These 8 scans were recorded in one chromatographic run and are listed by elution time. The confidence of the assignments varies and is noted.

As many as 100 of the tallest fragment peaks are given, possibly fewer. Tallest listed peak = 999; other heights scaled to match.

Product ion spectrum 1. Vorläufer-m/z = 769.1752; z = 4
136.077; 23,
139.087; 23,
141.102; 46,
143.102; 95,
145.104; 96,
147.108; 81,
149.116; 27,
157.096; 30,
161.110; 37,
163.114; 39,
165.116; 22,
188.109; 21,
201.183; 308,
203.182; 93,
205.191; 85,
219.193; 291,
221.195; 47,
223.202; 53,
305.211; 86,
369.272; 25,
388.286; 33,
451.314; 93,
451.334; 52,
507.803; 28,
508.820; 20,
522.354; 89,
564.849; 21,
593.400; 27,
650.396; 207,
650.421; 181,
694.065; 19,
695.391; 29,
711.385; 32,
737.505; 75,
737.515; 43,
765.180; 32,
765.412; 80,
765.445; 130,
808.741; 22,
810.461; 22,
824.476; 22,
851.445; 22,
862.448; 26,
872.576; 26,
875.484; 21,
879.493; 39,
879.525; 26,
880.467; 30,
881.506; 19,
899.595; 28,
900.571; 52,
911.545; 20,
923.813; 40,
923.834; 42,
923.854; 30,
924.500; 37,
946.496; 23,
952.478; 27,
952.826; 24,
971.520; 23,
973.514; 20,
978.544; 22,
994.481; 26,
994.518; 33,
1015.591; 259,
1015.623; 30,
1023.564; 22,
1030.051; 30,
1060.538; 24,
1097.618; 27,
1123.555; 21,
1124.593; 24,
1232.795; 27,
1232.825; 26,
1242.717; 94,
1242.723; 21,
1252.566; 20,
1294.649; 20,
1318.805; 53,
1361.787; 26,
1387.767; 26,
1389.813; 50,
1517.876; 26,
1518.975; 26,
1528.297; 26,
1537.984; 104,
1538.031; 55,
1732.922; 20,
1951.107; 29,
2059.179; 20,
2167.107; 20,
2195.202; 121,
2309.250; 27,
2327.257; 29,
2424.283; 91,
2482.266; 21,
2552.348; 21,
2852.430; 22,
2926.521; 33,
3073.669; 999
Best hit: (itraq8)-K(itraq8)YDLNFK(itraq8)EENN(deam)N(deam)GAAK(itraq8)
Confidence: highly likely
Lower-ranked matches: none close
Annotation:
mz,ion
136.077,imm. Y
305.211,cleaved tag
451.314,y1
522.354,y2
564.849,b4^2+
593.400,y3
650.421,y4
694.065,b9^3+
695.391,b6^2+
737.515,b1
765.445,y5
851.445,b14^3+
872.576,a2
880.467,y6
900.571,b2
911.545,b7^2+
973.514,y12^2+
994.518,y7
1015.591,b3
1030.051,y13^2+
1097.618,b10^2+
1123.555,y8
1242.723,b5
1389.813,b6
1951.107,b8
2309.250,b11
2424.283,b12
2552.348,b14

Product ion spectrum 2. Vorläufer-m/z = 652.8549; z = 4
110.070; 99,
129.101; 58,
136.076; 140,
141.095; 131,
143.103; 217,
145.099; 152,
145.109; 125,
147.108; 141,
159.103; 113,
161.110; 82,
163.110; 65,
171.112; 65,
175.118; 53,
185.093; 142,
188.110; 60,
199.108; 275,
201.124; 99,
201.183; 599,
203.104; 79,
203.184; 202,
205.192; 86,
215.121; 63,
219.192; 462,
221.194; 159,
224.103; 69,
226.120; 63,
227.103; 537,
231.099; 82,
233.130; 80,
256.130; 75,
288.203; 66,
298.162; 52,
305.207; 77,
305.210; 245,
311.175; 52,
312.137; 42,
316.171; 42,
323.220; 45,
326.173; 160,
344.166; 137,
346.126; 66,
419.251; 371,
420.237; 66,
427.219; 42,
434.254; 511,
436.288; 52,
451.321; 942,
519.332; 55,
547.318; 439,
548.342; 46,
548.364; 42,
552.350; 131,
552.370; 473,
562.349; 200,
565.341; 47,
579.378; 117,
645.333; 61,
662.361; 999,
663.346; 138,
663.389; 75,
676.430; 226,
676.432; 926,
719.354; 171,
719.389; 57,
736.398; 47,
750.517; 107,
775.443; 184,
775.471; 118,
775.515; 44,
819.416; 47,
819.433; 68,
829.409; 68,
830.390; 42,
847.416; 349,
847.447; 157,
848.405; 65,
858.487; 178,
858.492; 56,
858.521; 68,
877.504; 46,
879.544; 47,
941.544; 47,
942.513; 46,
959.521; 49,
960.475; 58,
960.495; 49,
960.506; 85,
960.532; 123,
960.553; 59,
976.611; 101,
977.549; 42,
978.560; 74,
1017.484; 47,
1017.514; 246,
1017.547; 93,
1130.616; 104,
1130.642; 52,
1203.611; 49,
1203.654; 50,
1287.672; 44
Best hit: (itraq8)-NQN(deam)GQLGLGTTEDSLVPQK(itraq8)
Confidence: highly likely
Lower-ranked matches: none close
Annotation:
mz,ion
305.210,cleaved tag
346.126,internal-TED
419.251,b1
436.288,y5-17^2+
451.321,y1
547.318,b2
562.349,y2-17
579.378,y2
676.430,y3
719.354,b4
829.409,b5-18
830.390,b5-17
847.416,b5
960.506,b6
1017.514,b7
1130.616,b8

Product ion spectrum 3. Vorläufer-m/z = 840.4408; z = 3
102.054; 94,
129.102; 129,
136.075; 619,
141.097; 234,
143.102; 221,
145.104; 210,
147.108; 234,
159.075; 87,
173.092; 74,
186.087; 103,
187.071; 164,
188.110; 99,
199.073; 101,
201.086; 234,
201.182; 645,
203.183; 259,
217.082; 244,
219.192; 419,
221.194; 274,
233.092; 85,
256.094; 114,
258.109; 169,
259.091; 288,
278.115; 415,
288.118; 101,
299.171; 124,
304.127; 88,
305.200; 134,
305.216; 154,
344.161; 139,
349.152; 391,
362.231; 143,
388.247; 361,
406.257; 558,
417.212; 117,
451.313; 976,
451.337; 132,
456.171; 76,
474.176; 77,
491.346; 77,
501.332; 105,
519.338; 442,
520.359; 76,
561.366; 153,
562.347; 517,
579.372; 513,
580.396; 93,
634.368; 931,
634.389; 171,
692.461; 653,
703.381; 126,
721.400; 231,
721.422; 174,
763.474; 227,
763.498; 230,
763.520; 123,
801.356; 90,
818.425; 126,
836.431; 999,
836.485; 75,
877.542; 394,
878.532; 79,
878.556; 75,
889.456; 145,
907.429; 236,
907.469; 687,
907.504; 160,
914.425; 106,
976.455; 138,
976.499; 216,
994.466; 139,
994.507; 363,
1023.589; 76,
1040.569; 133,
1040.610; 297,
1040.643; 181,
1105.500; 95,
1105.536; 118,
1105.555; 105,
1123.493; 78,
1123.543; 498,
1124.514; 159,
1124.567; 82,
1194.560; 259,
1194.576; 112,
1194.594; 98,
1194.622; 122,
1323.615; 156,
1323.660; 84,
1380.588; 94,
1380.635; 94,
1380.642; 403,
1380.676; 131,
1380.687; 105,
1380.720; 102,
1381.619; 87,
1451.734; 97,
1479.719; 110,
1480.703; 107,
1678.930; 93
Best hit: (itraq8)-TIDSN(deam)ASEAEGVYNALQK(itraq8)
Confidence: almost certain
Lower-ranked matches: none close
Annotation:
mz,ion
102.054,imm. E
136.075,imm. Y
159.075,internal-AS
173.092,internal-EA-28
186.087,internal-NA
187.071,internal-N(deam)A
199.073,internal-SE-18
201.086,internal-EA
217.082,internal-SE
258.109,internal-AEG
278.115,internal-YN
288.118,internal-ASE
299.171,internal-NAL
349.152,internal-YNA
406.257,b1
451.313,y1
491.346,a2
501.332,b2-18
519.338,b2
561.366,y2-18
562.347,y2-17
579.372,y2
634.368,b3
692.461,y3
703.381,b4-18
721.400,b4
763.498,y4
818.425,b5-18
836.431,b5
877.542,y5
889.456,b6-18
907.469,b6
976.499,b7-18
994.507,b7
1023.589,y6-17
1040.610,y6
1105.536,b8-18
1123.543,b8
1194.576,b9
1323.615,b10
1380.642,b11
1479.719,b12

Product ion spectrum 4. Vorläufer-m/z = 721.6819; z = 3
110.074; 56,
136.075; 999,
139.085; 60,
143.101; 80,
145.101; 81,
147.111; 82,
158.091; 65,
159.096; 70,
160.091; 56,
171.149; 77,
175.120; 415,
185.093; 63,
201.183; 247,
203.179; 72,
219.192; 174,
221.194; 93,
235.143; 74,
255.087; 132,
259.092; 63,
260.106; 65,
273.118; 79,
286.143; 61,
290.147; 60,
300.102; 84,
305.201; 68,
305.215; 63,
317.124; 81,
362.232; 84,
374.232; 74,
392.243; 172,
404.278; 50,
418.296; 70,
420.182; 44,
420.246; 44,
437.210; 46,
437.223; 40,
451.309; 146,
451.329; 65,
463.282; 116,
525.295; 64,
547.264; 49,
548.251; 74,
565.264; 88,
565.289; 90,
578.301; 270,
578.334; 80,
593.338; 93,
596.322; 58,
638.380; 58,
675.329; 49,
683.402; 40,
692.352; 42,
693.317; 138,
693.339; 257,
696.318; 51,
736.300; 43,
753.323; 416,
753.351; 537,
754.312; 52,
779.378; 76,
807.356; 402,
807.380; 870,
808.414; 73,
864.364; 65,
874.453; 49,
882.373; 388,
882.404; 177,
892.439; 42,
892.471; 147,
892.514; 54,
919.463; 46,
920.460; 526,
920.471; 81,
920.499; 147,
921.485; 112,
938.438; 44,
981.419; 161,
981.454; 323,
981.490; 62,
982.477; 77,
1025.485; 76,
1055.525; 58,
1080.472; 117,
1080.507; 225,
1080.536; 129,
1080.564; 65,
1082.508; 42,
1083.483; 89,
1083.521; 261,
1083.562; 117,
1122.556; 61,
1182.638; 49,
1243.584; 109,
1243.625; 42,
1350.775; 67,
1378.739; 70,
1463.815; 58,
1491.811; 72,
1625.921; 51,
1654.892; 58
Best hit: (itraq8)-SADN(deam)NLYVVEGMQFDR
Confidence: more likely than not
Lower-ranked matches: (itraq8)-SADNN(deam)LYVVEGMQFDR (less likely)
The doubt is over which residue is modified.
Annotation for the leading candidate:
mz,ion
136.075,imm. Y
158.091,y1-17
175.120,y1
260.106,internal-MQ
273.118,y2-17
290.147,y2
317.124,internal-GMQ
392.243,b1
420.182,y3-17
437.210,y3
463.282,b2
547.264,y4-18
548.251,y4-17
565.264,y4
578.301,b3
675.329,b4-18
693.339,b4
696.318,y5
736.300,y6-17
753.323,y6
779.378,a5
807.380,b5
864.364,y7-18
882.373,y7
920.460,b6
981.454,y8
1055.525,a7
1080.507,y9
1083.521,b7
1243.584,y10

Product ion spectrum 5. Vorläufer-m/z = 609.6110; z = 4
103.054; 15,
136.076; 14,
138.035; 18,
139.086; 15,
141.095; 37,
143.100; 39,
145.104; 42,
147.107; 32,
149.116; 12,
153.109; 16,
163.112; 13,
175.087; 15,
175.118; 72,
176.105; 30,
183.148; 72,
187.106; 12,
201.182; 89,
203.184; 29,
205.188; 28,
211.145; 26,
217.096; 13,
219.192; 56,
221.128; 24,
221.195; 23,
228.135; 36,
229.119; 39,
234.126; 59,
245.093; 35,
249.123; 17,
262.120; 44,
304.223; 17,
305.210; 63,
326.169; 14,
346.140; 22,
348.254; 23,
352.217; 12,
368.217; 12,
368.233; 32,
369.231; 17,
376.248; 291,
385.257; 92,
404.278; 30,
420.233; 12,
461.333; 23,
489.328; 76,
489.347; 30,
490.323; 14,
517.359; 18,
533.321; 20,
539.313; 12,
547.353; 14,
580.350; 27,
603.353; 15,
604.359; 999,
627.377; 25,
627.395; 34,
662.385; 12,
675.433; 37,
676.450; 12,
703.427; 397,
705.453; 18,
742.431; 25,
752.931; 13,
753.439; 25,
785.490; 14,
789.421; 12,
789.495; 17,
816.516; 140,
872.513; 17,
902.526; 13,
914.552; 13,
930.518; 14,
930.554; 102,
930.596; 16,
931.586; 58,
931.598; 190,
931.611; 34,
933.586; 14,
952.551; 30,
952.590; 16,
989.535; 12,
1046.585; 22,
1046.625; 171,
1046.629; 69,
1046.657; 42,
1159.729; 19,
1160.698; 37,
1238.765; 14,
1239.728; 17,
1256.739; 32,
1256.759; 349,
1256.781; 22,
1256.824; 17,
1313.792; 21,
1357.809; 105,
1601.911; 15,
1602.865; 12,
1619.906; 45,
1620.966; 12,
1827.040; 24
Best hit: (itraq8)-AIDVLNFTPLN(deam)NK(itraq8)PIR at M+1
Confidence: highly likely
Lower-ranked matches: none close
Annotation:
mz,ion
175.118,y1
183.148,internal-PL-28
211.145,internal-PL
221.128,internal-FT-28
228.135,internal-LN
229.119,internal-ID
249.123,internal-FT
262.120,internal-NF
305.210,cleaved tag
326.169,internal-PLN(deam)
348.254,a1
376.248,b1
385.257,y3
461.333,a2
489.328,b2
547.353,internal-NK(itraq8)
604.359,b3
675.433,a4
703.427,b4
816.516,b5
872.513,internal-PLN(deam)NK(itraq8)
930.554,b6
931.598,y5
1046.625,y6
1239.728,y8-17
1256.759,y8
1357.809,y9

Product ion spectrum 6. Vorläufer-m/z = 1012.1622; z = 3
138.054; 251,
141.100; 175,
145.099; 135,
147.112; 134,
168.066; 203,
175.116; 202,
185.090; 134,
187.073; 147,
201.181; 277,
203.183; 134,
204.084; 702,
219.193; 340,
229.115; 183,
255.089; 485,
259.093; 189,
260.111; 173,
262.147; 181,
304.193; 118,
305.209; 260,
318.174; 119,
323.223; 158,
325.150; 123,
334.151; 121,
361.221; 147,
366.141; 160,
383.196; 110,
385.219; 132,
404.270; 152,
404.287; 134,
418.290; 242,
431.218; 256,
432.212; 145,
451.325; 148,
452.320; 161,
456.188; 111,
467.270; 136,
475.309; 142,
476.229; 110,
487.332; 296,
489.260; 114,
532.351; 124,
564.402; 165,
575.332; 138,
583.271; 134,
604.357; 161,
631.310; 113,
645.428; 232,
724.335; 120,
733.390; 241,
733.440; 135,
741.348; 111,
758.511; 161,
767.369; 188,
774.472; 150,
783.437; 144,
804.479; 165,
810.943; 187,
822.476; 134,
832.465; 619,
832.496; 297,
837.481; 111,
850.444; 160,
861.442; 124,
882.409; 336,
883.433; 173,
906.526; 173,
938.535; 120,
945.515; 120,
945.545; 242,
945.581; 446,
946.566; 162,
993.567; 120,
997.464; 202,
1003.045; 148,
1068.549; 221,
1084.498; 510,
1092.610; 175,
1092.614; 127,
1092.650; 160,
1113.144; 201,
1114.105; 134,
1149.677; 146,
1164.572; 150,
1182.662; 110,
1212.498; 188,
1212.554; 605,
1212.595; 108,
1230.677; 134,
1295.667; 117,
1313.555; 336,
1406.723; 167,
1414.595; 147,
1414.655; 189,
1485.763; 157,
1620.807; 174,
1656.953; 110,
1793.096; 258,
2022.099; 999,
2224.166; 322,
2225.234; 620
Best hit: (itraq8)-VAEEVIFGEENVTTGASN(deam)DFMQVSR
Confidence: highly likely
Lower-ranked matches: none close
Annotation:
mz,ion
175.116,y1
262.147,y2
305.209,cleaved tag
361.221,y3
404.287,b1
475.309,b2
604.357,b3
733.390,b4
767.369,y6
832.465,b5
882.409,y7
945.545,b6
1092.614,b7
1212.554,y11
1313.555,y12
1414.655,y13
1620.807,b12

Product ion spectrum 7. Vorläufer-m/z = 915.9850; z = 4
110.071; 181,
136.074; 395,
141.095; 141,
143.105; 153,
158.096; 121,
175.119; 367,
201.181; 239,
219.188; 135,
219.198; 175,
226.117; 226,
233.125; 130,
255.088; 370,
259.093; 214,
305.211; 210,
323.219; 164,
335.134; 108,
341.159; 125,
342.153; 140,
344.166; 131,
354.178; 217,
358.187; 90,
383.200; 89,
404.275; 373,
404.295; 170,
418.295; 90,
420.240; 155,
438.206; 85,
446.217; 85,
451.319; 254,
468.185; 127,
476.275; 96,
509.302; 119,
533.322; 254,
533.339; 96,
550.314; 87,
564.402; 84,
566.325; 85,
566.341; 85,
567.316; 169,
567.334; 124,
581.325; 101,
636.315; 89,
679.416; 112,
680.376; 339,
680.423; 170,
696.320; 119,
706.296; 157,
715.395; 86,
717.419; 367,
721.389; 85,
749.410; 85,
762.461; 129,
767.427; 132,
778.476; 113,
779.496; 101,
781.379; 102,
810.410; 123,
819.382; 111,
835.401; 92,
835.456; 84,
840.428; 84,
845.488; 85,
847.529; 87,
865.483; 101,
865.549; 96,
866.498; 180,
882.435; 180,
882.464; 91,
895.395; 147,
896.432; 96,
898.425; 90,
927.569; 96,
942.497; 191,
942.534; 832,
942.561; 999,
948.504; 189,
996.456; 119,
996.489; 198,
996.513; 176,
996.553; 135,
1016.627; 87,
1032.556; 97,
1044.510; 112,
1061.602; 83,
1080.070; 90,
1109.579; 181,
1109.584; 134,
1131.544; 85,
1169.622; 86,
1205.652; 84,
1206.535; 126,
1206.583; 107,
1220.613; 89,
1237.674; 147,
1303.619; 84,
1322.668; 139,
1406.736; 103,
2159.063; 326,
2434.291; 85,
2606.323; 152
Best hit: (itraq8)-VEFSN(deam)NLQILDLSHN(deam)QIYGNIPQQLTTVR
Confidence: less likely
Lower-ranked matches: (itraq8)-VEFSN(deam)NLQILDLSHNQIYGNIPQQLTTVR at M+1 (less likely); (itraq8)-VEFSN(deam)NLQILDLSHNQIYGN(deam)IPQQLTTVR (less likely); (itraq8)-VEFSN(deam)NLQILDLSHNQ(deam)IYGNIPQQLTTVR (less likely)
Annotation for the leading candidate:
mz,ion
110.071,imm. H
136.074,imm. Y
175.119,y1
305.211,cleaved tag
335.134,internal-YGN
354.178,internal-PQQ
404.275,b1
468.185,internal-SHN(deam)Q
476.275,y4
533.322,b2
717.419,y6
749.410,b4-18
767.427,b4
845.488,y7
882.464,b5
942.534,y8
996.489,b6
1080.070,b16^2+
1109.579,b7
1220.613,b8-17
2159.063,b16
2606.323,b20

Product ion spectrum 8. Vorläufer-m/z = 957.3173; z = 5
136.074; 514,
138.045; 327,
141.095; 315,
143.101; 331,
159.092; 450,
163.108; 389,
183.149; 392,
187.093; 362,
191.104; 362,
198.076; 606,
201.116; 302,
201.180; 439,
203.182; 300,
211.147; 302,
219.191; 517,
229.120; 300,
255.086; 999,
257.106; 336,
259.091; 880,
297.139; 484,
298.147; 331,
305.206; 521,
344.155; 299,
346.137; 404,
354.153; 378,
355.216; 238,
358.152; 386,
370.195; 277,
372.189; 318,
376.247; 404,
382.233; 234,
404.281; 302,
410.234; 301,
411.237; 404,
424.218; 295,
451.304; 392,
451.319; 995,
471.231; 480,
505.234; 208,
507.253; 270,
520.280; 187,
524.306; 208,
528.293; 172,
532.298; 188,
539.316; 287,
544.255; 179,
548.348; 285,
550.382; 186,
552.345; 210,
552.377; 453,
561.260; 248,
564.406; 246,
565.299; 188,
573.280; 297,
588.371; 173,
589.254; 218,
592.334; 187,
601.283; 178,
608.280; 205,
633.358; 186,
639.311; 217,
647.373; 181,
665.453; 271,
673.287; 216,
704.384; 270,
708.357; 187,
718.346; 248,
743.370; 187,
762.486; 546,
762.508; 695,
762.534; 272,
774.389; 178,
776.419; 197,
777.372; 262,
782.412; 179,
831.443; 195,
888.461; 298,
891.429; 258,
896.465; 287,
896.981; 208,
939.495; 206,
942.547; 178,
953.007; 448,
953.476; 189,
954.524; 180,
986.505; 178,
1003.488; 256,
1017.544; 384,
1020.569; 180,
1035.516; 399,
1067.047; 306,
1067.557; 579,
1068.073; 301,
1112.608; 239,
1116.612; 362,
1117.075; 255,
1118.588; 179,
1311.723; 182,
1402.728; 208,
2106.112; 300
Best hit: (itraq8)-AQEAVVN(deam)GRPFSETLVEVLYNINEQLQTEDIDVPLTK(itraq8) at M+1
Confidence: more likely than not
Lower-ranked matches: (itraq8)-AQEAVVN(deam)GRPFSETLVEVLYNIN(deam)EQLQTEDIDVPLTK(itraq8) (less likely); (itraq8)-AQEAVVN(deam)GRPFSETLVEVLYN(deam)INEQLQTEDIDVPLTK(itraq8) (less likely)
Annotation for the leading candidate:
mz,ion
136.074,imm. Y
376.247,b1
451.319,y1
633.358,b3
665.453,y3
704.384,b4
762.508,y4
896.465,b14^2+
953.007,b15^2+
1017.544,b7
1067.047,b17^2+
1067.557,b17^2+ isotope
1116.612,b18^2+

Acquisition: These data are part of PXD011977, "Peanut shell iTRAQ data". The origin of the sample is Arachis hypogaea. Sample details: run type: fraction series; material: shell; extract: high-pH reversed-phase peptide fraction; itraq channels: mixed treatment conditions. Digested with trypsin. Mass spectrometer used: TripleTOF 5600.